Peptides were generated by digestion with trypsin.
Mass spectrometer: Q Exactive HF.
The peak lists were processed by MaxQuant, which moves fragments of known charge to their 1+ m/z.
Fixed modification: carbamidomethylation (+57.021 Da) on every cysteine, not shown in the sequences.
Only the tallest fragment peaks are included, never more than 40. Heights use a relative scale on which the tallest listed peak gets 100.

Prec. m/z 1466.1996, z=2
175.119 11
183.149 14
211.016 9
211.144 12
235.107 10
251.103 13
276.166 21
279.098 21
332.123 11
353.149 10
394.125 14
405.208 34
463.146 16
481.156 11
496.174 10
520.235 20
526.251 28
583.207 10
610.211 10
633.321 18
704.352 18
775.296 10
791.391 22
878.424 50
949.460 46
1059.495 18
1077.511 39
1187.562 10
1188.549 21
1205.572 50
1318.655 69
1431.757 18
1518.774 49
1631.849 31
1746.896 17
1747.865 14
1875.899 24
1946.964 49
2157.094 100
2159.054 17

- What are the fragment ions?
  175.119: y1
183.149: PI-28 internal
211.144: PI internal
235.107: SF internal
251.103: a2
276.166: y2
279.098: b2
394.125: b3
405.208: y3
463.146: b4-18
481.156: b4
520.235: y4
526.251: PIAED internal
610.211: b5-18
633.321: y5
704.352: y6
775.296: b6
791.391: y7
878.424: y8
949.460: y9
1059.495: y10-18
1077.511: y10
1187.562: y11-18
1188.549: y11-17
1205.572: y11
1318.655: y12
1431.757: y13
1518.774: y14
1631.849: y15
1746.896: y16
1875.899: y17
1946.964: y18
2157.094: y20

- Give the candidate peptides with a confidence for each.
  DYDSFFPIAEDISLLQQASSALDETR
Certainty: almost certain, 99%

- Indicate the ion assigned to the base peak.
  The signal at m/z 2157.094 corresponds to y20, namely the last 20 residues (PIAEDISLLQQASSALDETR), charge 1+.

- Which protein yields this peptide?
  Activating signal cointegrator 1 complex subunit 2 isoform 1 (H671_1g1175, A0A061IQW0), residues 502 to 527 (not unique: other genes encoding it, 1).

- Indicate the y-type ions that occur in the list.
  y1, y2, y3, y4, y5, y6, y7, y8, y9, y10, y11, y12, y13, y14, y15, y16, y17, y18 and y20.